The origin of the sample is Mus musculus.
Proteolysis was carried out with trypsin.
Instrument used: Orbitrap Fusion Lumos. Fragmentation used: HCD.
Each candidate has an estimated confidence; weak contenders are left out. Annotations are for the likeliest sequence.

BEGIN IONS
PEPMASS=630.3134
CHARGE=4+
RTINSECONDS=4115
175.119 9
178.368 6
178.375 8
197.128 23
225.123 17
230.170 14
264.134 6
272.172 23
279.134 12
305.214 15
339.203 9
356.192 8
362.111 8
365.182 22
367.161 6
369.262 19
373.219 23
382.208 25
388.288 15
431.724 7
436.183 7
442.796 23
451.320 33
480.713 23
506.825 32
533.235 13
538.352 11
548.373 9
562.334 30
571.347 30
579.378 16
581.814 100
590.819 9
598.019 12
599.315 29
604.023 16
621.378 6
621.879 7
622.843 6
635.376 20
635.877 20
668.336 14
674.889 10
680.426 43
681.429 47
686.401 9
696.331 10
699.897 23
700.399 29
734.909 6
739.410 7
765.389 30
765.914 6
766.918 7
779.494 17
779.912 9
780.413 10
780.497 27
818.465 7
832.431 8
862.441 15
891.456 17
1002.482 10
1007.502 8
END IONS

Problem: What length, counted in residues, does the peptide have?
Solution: Peptide length = 15 residues.

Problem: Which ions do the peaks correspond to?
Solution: 175.119 [y1], 373.219 [y3], 599.315 [y5], 480.713 [y8^2], 369.262 [b1^2], 442.796 [b2^2], 506.825 [b3^2], 571.347 [b4^2], 635.376 [b5^2], 699.897 [b6^2], 779.912 [b7^2], 356.192 [y3-NH3], 668.336 [y6-H3PO4], 765.389 [y7-H3PO4], 862.441 [y8-H3PO4], 431.724 [y8-H3PO4^2], 362.111 [internal PPS(ph)], 533.235 [internal FQEQ], 305.214 [tag ion], 635.877 [b5^2 iso1], 700.399 [b6^2 iso1], 780.413 [b7^2 iso1]

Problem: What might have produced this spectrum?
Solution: (tmtpro)-K(tmtpro)FQEQEC(cam)PPS(ph)PEPTR, firm

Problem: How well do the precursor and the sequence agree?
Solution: The calculated value is m/z 630.3128, and the resulting error is +1.0 ppm.